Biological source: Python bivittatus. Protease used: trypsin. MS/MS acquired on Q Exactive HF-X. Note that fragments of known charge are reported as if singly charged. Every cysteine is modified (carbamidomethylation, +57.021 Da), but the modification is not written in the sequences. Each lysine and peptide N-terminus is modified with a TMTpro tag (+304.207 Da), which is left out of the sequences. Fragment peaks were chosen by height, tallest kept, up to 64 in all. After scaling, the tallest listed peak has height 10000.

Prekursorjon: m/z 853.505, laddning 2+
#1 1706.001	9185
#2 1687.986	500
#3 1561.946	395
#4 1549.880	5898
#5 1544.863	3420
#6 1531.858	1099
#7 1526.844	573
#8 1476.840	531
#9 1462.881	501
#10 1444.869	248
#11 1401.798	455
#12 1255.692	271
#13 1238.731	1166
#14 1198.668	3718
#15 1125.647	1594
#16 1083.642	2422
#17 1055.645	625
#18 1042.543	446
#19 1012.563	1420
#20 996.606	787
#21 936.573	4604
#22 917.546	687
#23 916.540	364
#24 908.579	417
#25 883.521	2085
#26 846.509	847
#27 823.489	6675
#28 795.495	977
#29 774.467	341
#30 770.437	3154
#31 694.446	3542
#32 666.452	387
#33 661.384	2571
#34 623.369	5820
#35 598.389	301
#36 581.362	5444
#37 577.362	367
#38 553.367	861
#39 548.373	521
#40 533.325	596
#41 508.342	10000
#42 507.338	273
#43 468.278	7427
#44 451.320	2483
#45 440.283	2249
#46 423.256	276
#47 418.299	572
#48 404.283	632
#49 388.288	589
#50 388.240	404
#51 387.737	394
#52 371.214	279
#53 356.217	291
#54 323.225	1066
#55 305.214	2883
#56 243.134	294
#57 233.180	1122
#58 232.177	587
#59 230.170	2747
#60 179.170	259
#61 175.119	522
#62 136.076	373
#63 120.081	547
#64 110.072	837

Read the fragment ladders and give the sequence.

Precursor m/z 853.505, charge 2+, neutral mass 1704.995 Da.

Reading from the C-terminal end, the y series starts at water plus a proton (19.018):
y1 451.320: +432.302 = K(+304.21)
y2 508.342: +57.022 = G
y3 623.369: +115.027 = D
y4 770.437: +147.068 = F
y5 883.521: +113.084 = L/I
y6 1012.563: +129.042 = E
y7 1125.647: +113.084 = L/I
y8 1238.731: +113.084 = L/I
MH+ exceeds the last y ion by 467.27, corresponding to Y with the terminal +304.21

b series, read from the N-terminus, beginning at a proton (1.007):
b1 468.278: +467.271 = Y with the terminal +304.21
b2 581.362: +113.084 = L/I
b3 694.446: +113.084 = L/I
b4 823.489: +129.043 = E
b5 936.573: +113.084 = L/I
b6 1083.642: +147.069 = F
b7 1198.668: +115.026 = D
b8 1255.692: +57.024 = G
From the last b ion to the whole peptide (MH+, less water): 432.30 = K(+304.21)

Matched to YILELFDGK, 1704.995 Da calc. The mass differences alone cannot distinguish L from I.

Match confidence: 99%
Fragment matches: 508.34 y2, 1706.00 p, 468.28 b1, 823.49 b4, 623.37 y3, 581.36 b2, 936.57 b5, 1198.67 b7, 694.45 b3, 770.44 y4, 305.21 tag ion, 451.32 y1, 1083.64 b6, 440.28 a1, 883.52 y5, 1125.65 y7, 1012.56 y6, 1238.73 y8, 795.50 a4, 553.37 a2, 1055.65 a6, 120.08 imm(F), 908.58 a5, 666.45 a3, 136.08 imm(Y), 243.13 int LE, 356.22 int ILE, 1255.69 b8